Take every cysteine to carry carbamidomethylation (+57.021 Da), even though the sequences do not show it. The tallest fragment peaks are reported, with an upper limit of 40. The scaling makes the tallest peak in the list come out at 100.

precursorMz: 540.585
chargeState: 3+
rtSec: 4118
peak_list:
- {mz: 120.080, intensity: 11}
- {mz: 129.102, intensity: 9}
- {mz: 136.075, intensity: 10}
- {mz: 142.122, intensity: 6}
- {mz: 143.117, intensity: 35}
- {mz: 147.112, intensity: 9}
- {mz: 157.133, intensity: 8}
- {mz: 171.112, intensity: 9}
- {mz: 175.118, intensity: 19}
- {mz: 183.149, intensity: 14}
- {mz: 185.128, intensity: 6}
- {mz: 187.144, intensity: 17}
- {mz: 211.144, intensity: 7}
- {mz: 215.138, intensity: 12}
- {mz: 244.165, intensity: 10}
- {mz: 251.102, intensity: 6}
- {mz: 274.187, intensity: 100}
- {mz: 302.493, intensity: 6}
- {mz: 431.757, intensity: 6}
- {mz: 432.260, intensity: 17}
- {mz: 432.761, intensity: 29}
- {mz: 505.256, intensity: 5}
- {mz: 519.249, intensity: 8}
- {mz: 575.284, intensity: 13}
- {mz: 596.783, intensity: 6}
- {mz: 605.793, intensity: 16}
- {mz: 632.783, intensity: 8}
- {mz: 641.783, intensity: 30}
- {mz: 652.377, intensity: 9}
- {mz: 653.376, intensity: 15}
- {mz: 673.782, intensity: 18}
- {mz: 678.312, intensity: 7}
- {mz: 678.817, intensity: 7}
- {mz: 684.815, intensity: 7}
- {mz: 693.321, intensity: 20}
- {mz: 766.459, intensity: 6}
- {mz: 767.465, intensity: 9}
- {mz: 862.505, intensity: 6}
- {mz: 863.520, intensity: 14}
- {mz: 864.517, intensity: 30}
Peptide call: no reliable match
Neutral mass: 1618.733 Da

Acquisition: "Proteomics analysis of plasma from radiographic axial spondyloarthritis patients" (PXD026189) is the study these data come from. Sample from Homo sapiens. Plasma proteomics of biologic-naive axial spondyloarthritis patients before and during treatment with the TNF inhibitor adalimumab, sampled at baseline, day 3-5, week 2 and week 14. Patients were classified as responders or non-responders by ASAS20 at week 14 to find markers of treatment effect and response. Sample details: material: depleted plasma; treatment: adalimumab; clinical group: axial spondyloarthritis, non-responder. Protein digestion was performed with trypsin. Tandem mass spectra were obtained on Q Exactive HF.